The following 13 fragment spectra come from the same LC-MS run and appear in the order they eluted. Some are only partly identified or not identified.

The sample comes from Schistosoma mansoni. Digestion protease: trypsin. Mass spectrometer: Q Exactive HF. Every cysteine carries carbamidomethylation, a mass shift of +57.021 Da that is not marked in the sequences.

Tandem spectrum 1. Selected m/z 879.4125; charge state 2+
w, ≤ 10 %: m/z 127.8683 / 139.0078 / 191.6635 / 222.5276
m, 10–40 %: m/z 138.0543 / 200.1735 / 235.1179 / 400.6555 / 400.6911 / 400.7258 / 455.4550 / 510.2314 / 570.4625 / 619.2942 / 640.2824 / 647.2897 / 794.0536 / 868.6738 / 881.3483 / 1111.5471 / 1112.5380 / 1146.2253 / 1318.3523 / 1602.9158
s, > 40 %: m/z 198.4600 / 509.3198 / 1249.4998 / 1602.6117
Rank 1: DSGLHHPSDSTDPHKK
Probability correct: 60%
Measured neutral mass: 1756.810 Da
Assigned peaks: y4 = 509.3198, b5 = 510.2314, a6 = 619.2942, b6 = 647.2897, y10 = 1111.5471, b12 = 1249.4998

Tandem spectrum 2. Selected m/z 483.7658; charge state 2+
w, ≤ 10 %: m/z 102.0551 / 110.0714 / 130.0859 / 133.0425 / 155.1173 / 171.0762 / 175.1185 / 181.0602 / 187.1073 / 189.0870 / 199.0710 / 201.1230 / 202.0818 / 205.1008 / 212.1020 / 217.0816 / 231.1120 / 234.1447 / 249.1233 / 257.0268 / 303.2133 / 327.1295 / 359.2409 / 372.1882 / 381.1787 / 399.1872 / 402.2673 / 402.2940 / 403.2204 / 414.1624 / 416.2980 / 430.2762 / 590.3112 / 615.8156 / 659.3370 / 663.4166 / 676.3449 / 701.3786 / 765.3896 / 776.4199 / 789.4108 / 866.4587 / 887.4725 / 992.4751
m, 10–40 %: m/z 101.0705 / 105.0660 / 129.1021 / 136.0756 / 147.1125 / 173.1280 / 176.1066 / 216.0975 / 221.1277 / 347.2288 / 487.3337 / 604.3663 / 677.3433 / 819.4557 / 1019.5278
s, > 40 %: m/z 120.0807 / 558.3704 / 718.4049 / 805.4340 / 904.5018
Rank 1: FTNSGIISK
Probability correct: 99%
Molecular formula: C43H71N11O14
Matched intensity: 33%
Backbone bonds with an ion: 6 of 8
Measured neutral mass: 965.517 Da
Assigned peaks: Imm-F = 120.0807, y1-H2O = 129.1021, y1-NH3 = 130.0859, y1 = 147.1125, a2 = 221.1277, b2-H2O = 231.1120, y2 = 234.1447, b2 = 249.1233, y3 = 347.2288, internal NSGI = 372.1882, y6 = 604.3663, y7-NH3 = 701.3786, y7 = 718.4049, y8 = 819.4557
Apparently also in the isolation window: LSQTDVSCAALRK (3+, m/z 483.59): b2 = 201.1230, y2 = 303.2133, y3 = 416.2980, y4 = 487.3337, y5 = 558.3704, y7 = 805.4340, y8 = 904.5018, y9 = 1019.5278

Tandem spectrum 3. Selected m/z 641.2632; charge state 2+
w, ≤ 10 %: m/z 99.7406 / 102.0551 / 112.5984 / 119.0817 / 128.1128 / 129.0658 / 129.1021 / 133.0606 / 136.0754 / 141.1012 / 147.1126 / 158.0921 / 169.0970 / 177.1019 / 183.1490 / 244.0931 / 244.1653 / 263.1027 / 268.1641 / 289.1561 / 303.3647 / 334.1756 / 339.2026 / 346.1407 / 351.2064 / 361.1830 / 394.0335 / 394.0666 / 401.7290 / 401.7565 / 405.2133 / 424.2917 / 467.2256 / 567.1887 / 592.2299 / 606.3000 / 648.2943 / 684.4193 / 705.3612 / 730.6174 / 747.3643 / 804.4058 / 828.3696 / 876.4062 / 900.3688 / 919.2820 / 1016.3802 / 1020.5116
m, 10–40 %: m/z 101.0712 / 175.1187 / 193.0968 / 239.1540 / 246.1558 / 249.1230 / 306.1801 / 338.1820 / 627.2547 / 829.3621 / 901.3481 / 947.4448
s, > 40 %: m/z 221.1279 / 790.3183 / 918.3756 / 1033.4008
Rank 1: TFDQYCEYR
Probability correct: 99%
Molecular formula: C56H76N14O19S
Matched intensity: 64%
Backbone bonds with an ion: 7 of 8
Measured neutral mass: 1280.512 Da
Assigned peaks: Imm-Q = 101.0712, Imm-E = 102.0551, Imm-Y = 136.0754, y1-NH3 = 158.0921, y1 = 175.1187, a2 = 221.1279, internal DQ = 244.0931, b2 = 249.1230, internal FD = 263.1027, y2 = 338.1820, b3-H2O = 346.1407, y3 = 467.2256, internal DQYC = 567.1887, y4 = 627.2547, y5 = 790.3183, y6-H2O = 900.3688, y6-NH3 = 901.3481, y6 = 918.3756, y7-NH3 = 1016.3802, y7 = 1033.4008

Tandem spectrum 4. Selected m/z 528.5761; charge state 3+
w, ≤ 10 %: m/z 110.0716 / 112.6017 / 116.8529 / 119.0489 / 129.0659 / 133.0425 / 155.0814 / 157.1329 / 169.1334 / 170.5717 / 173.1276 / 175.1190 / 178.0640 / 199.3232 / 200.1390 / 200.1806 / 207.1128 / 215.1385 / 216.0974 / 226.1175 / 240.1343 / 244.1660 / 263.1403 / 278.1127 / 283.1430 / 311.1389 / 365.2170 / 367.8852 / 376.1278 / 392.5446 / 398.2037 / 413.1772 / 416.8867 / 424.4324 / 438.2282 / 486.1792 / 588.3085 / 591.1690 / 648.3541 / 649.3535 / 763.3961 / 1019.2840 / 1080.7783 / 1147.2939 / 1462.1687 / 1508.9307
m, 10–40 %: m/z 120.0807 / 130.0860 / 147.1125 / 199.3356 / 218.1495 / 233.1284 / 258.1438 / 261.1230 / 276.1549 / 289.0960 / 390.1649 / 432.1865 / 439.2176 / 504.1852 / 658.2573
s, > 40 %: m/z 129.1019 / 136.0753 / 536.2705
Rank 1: TNCQPGYNIPYEK
Probability correct: 99%
Molecular formula: C69H102N18O23S
Matched intensity: 72%
Backbone bonds with an ion: 10 of 12
Measured neutral mass: 1582.706 Da
Assigned peaks: y1-H2O = 129.1019, y1-NH3 = 130.0860, Imm-C(cam) = 133.0425, Imm-Y = 136.0753, y1 = 147.1125, internal PG = 155.0814, b2 = 216.0974, internal QP = 226.1175, internal PY-CO = 233.1284, y2-H2O = 258.1438, internal PY = 261.1230, y2 = 276.1549, internal YN = 278.1127, internal CQ = 289.0960, b3 = 376.1278, internal PYE = 390.1649, internal PGYN = 432.1865, y3 = 439.2176, b4-H2O = 486.1792, b4 = 504.1852, y4 = 536.2705, y5 = 649.3535, b6 = 658.2573, y6 = 763.3961

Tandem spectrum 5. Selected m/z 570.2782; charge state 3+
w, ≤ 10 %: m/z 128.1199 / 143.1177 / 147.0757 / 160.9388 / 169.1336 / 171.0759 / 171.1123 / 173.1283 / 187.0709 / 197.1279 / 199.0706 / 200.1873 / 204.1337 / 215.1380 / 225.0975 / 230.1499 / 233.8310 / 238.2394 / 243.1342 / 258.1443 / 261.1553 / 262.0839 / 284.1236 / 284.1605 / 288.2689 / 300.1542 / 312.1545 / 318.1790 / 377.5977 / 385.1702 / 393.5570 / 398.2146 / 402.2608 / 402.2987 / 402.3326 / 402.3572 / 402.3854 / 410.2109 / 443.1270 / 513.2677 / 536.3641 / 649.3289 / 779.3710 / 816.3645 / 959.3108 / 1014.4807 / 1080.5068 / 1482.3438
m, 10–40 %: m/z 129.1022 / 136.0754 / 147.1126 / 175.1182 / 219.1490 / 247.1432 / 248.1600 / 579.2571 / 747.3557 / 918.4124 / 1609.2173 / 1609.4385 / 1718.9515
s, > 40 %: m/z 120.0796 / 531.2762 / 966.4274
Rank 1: VFAVNM[Oxidation]IGNSEPGETK
Probability correct: 90%
Molecular formula: C73H117N19O26S
Matched intensity: 45%
Backbone bonds with an ion: 7 of 15
Measured neutral mass: 1707.813 Da
Assigned peaks: Imm-F = 120.0796, y1-H2O = 129.1022, y1 = 147.1126, a2 = 219.1490, y2-H2O = 230.1499, b2 = 247.1432, y2 = 248.1600, internal EPG = 284.1236, b3 = 318.1790, internal PGET = 385.1702, y5-H2O = 513.2677, y5 = 531.2762, y7 = 747.3557, y9 = 918.4124, y10-NH3 = 1014.4807

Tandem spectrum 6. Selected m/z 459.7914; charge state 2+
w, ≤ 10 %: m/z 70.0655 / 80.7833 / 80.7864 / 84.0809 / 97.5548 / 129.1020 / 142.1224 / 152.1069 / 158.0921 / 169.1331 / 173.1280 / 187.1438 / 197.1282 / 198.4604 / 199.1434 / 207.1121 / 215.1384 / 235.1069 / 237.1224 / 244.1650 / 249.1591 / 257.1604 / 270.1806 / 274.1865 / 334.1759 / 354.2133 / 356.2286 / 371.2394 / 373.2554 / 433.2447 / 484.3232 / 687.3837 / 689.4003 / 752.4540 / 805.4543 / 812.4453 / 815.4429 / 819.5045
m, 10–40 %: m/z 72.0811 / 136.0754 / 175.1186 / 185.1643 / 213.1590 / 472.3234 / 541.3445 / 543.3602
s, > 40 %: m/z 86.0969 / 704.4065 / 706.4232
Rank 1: VLYAVVVR
Probability correct: 99%
Molecular formula: C44H75N11O10
Matched intensity: 72%
Backbone bonds with an ion: 7 of 7
Measured neutral mass: 917.568 Da
Assigned peaks: Imm-V = 72.0811, Imm-L/I = 86.0969, Imm-Y = 136.0754, y1-NH3 = 158.0921, y1 = 175.1186, a2 = 185.1643, internal VV = 199.1434, internal YA-CO = 207.1121, b2 = 213.1590, internal YA = 235.1069, y2-NH3 = 257.1604, internal AVV = 270.1806, y2 = 274.1865, internal YAV = 334.1759, y3-NH3 = 356.2286, y3 = 373.2554, internal YAVV = 433.2447, y4 = 472.3234, y5 = 543.3602, y6-NH3 = 689.4003, y6 = 706.4232, y7 = 819.5045
Apparently also in the isolation window: LTYGLPVR (2+, m/z 459.77): b2 = 215.1384, y3 = 371.2394, y4 = 484.3232, y5 = 541.3445, y6 = 704.4065, y7 = 805.4543

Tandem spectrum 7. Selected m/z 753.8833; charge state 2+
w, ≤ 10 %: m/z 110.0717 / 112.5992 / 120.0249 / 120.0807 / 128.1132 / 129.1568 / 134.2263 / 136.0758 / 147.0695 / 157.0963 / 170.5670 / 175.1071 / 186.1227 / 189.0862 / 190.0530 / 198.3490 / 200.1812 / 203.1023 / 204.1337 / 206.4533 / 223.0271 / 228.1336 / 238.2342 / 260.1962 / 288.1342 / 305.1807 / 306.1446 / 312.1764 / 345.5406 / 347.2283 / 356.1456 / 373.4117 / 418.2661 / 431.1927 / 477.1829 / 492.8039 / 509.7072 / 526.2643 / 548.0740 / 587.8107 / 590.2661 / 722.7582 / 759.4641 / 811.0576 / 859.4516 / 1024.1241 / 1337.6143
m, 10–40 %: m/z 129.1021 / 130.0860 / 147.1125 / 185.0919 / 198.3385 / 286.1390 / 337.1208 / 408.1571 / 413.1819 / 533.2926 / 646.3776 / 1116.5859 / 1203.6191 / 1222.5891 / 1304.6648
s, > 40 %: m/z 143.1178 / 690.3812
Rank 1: TTTSGGDQLIDLTGK
Probability correct: 99%
Molecular formula: C62H107N17O26
Matched intensity: 32%
Backbone bonds with an ion: 10 of 14
Measured neutral mass: 1505.752 Da
Assigned peaks: y1-H2O = 129.1021, y1-NH3 = 130.0860, y1 = 147.1125, a2 = 175.1071, b2-H2O = 185.0919, y2-H2O = 186.1227, b2 = 203.1023, y2 = 204.1337, b3-H2O = 286.1390, y3 = 305.1807, y4 = 418.2661, y5 = 533.2926, y6 = 646.3776, y7 = 759.4641, y11 = 1116.5859, y12 = 1203.6191, y13 = 1304.6648

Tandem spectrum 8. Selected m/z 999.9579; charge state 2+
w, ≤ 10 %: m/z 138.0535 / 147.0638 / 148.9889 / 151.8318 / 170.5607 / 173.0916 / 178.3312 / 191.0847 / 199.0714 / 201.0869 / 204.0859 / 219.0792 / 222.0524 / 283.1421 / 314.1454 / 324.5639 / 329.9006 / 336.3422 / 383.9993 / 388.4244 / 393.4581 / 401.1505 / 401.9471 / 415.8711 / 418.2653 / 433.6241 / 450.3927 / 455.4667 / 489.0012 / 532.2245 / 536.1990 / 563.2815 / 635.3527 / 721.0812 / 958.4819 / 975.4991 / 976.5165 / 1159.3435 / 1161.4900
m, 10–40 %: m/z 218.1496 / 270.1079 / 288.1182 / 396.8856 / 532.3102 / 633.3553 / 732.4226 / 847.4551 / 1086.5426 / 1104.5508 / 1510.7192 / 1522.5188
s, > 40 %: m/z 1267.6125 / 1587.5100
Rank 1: AESMANQYEQDVTNSIAK
Probability correct: 99%
Molecular formula: C82H131N23O33S
Matched intensity: 49%
Backbone bonds with an ion: 10 of 17
Measured neutral mass: 1997.901 Da
Assigned peaks: a2 = 173.0916, internal SM-CO = 191.0847, b2 = 201.0869, y2 = 218.1496, internal SM = 219.0792, b3-H2O = 270.1079, b3 = 288.1182, internal ANQ = 314.1454, b4-H2O = 401.1505, y4 = 418.2653, y5 = 532.3102, internal YEQD = 536.1990, y6 = 633.3553, y7 = 732.4226, y8 = 847.4551, y9-NH3 = 958.4819, y10-H2O = 1086.5426, y10 = 1104.5508, y11 = 1267.6125

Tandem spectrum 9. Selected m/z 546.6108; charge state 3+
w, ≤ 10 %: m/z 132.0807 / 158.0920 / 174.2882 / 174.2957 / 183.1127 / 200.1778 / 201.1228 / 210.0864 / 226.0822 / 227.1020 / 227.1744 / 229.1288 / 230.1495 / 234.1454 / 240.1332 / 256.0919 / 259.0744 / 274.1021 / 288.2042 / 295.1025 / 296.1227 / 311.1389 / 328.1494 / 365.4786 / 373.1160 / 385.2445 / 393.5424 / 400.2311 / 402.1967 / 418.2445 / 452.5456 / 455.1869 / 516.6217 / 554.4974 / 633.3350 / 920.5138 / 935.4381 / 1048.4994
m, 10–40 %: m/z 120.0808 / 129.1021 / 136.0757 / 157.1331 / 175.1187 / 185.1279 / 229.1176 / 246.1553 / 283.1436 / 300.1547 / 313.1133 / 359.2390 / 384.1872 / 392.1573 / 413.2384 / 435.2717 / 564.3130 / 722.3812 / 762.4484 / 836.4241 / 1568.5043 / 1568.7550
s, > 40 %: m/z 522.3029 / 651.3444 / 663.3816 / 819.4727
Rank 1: LADLIEM[Oxidation]NAEYIAR
Probability correct: 99%
Molecular formula: C71H116N18O24S
Matched intensity: 38%
Backbone bonds with an ion: 10 of 13
Measured neutral mass: 1636.811 Da
Assigned peaks: Imm-Y = 136.0757, a2 = 157.1331, y1-NH3 = 158.0920, y1 = 175.1187, b2 = 185.1279, y2-NH3 = 229.1288, y2 = 246.1553, b3 = 300.1547, y3 = 359.2390, a4 = 385.2445, b4 = 413.2384, y4 = 522.3029, y5-H2O = 633.3350, y5 = 651.3444, y6 = 722.3812, y7 = 836.4241, y9-CH4SO = 1048.4994
Apparently also in the isolation window: DGTGVVEFLR (2+, m/z 546.79): b3 = 274.1021, y2 = 288.2042, y3 = 435.2717, y4 = 564.3130, y5 = 663.3816, y6 = 762.4484, y7 = 819.4727, y8 = 920.5138

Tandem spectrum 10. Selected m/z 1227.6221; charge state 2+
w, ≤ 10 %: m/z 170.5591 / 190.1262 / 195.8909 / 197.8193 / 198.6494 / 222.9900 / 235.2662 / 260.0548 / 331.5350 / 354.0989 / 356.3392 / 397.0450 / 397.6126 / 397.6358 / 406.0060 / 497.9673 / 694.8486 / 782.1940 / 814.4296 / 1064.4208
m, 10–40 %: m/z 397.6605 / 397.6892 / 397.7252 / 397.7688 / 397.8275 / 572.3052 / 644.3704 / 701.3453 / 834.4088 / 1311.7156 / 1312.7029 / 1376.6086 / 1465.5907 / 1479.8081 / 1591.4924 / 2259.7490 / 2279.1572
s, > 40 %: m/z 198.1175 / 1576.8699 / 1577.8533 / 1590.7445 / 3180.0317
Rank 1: FTIDSQDAPPAPLSVTIEGPAEAK
Probability correct: 90%
Molecular formula: C109H172N26O38
Matched intensity: 20%
Backbone bonds with an ion: 6 of 23
Measured neutral mass: 2453.230 Da
Assigned peaks: y6 = 572.3052, y7 = 701.3453, y8 = 814.4296, y13 = 1311.7156, y15 = 1479.8081, y16 = 1576.8699

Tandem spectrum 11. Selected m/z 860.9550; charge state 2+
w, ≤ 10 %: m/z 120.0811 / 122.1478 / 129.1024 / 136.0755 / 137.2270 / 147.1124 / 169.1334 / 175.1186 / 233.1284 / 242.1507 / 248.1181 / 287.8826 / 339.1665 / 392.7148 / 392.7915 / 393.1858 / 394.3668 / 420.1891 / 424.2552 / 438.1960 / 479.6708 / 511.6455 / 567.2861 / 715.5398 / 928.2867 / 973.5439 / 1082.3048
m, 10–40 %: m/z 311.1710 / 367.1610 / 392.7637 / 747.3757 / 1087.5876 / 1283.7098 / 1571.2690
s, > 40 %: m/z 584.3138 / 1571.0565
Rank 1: [Gln->pyro-Glu]-QGTPAPVNILYPPSQR
Probability correct: 90%
Molecular formula: C78H121N21O23
Matched intensity: 54%
Backbone bonds with an ion: 7 of 15
Measured neutral mass: 1719.895 Da
Assigned peaks: Imm-Y = 136.0755, y1 = 175.1186, internal PVN = 311.1710, a4 = 339.1665, b4 = 367.1610, b5-H2O = 420.1891, internal PVNI = 424.2552, b5 = 438.1960, y5-NH3 = 567.2861, y5 = 584.3138, y6 = 747.3757, y8 = 973.5439, y9 = 1087.5876, y11 = 1283.7098

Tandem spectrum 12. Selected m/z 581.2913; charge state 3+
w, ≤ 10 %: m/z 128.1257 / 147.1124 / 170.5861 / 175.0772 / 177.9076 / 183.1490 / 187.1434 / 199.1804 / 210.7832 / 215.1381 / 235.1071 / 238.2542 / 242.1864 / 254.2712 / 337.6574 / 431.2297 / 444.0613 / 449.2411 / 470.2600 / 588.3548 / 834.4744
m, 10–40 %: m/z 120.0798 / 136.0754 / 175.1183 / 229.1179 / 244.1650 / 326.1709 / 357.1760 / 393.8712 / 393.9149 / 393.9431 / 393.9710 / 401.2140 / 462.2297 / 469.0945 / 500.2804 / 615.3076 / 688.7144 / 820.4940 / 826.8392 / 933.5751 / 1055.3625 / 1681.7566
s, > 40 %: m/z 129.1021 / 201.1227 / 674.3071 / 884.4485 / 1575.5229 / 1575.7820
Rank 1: IPDLPDLDTFDVPER
Probability correct: 90%
Molecular formula: C78H120N18O27
Matched intensity: 11%
Backbone bonds with an ion: 5 of 14
Measured neutral mass: 1740.852 Da
Assigned peaks: Imm-F = 120.0798, y1 = 175.1183, a2 = 183.1490, b3 = 326.1709, y3 = 401.2140, y4 = 500.2804, y5 = 615.3076
Apparently also in the isolation window: LDQLIYIPLPDEASR (3+, m/z 581.65): b2 = 229.1179, b3 = 357.1760, y4 = 462.2297, b4 = 470.2600, y6 = 674.3071, y8 = 884.4485

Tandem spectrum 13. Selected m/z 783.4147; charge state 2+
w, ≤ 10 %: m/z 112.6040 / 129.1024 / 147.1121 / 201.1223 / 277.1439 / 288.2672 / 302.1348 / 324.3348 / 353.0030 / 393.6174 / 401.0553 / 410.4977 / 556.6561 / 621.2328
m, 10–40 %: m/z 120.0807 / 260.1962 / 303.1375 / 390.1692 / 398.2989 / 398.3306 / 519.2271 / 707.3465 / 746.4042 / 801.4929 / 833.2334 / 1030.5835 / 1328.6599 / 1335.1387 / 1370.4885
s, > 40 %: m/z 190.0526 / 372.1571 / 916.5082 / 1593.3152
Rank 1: [Acetyl]-M[Oxidation]LSFLGLGQSVDIK
Probability correct: 99%
Molecular formula: C70H116N16O22S
Matched intensity: 57%
Backbone bonds with an ion: 8 of 13
Measured neutral mass: 1564.815 Da
Assigned peaks: Imm-F = 120.0807, y1-H2O = 129.1024, y1 = 147.1121, b1 = 190.0526, internal LS = 201.1223, y2 = 260.1962, internal SVD = 302.1348, b2 = 303.1375, b3-H2O = 372.1571, b3 = 390.1692, b4-H2O = 519.2271, b6 = 707.3465, y7 = 746.4042, y9 = 916.5082